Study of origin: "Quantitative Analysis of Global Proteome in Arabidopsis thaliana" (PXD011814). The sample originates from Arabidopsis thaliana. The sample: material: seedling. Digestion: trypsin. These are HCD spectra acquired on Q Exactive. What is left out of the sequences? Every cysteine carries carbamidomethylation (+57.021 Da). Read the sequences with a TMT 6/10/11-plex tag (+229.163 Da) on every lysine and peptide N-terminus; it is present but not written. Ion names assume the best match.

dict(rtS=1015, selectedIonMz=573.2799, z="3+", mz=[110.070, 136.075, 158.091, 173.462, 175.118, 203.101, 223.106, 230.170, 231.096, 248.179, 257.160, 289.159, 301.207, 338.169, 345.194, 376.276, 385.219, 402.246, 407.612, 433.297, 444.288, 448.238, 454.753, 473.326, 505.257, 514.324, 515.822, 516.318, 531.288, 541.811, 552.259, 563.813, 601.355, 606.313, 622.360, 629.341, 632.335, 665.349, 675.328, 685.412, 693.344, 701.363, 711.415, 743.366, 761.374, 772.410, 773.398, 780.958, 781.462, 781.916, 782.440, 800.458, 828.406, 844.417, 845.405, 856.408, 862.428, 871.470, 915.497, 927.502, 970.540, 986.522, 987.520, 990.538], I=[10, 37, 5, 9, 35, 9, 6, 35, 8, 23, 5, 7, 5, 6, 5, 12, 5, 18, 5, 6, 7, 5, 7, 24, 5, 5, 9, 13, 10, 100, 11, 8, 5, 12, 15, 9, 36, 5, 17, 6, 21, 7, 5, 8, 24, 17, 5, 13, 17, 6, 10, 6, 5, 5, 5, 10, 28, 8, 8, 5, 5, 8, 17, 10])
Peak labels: 175.118 y1, 289.159 y2, 402.246 y3, 531.288 y4, 632.335 y5, 761.374 y6, 862.428 y7, 301.207 b1, 448.238 b2, 505.257 b3, 606.313 b4, 693.344 b5, 856.408 b6, 158.091 y1-NH3, 385.219 y3-NH3, 743.366 y6-H2O, 844.417 y7-H2O, 845.405 y7-NH3, 629.341 b5-CH4SO, 675.328 b5-H2O, 665.349 a5, 828.406 a6, 136.075 imm. Y, 230.170 tag ion
Sequence: AM(+15.99)GTSYTETELNR
Assignment confidence: almost certain
Mods: oxidation on M2
Matched intensity: 43%
Bonds covered: 12 of 12
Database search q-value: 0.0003
Protein match: Probable calcium-binding protein CML27 (CML27, Q9LE22)
Protein positions: 50-62
Protein's organism: Arabidopsis thaliana